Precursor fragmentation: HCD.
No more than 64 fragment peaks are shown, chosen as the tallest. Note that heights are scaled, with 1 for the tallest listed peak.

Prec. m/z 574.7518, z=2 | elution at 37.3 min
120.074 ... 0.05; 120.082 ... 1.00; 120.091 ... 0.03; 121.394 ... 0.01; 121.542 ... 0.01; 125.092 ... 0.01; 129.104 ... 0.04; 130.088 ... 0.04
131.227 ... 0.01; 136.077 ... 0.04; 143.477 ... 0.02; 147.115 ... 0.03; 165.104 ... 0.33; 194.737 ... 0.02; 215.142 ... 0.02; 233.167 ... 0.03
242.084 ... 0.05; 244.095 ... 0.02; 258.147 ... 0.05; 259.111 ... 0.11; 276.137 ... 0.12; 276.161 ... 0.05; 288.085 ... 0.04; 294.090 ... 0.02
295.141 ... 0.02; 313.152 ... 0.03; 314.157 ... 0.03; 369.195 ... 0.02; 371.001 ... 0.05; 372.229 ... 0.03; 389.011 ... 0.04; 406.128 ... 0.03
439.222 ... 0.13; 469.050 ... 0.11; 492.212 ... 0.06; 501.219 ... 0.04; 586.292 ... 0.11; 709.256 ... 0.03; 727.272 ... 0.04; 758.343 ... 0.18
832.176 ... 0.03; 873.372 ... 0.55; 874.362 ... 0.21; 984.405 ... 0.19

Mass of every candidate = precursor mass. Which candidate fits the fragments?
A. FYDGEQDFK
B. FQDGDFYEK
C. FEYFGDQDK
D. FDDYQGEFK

B

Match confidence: secure, 99%
Ion assignments: immonium F 120.082, y1-H2O+ 129.104, y1-NH3+ 130.088, immonium Y 136.077, y1+ 147.115, internal-QD 244.095, y2-H2O+ 258.147, b2-NH3+ 259.111, b2+ 276.137, y2+ 276.161, internal-DGD 288.085, y3+ 439.222, y8-H2O++ 492.212, y8++ 501.219, y4+ 586.292, y6+ 758.343, y7+ 873.372, y8-NH3+ 984.405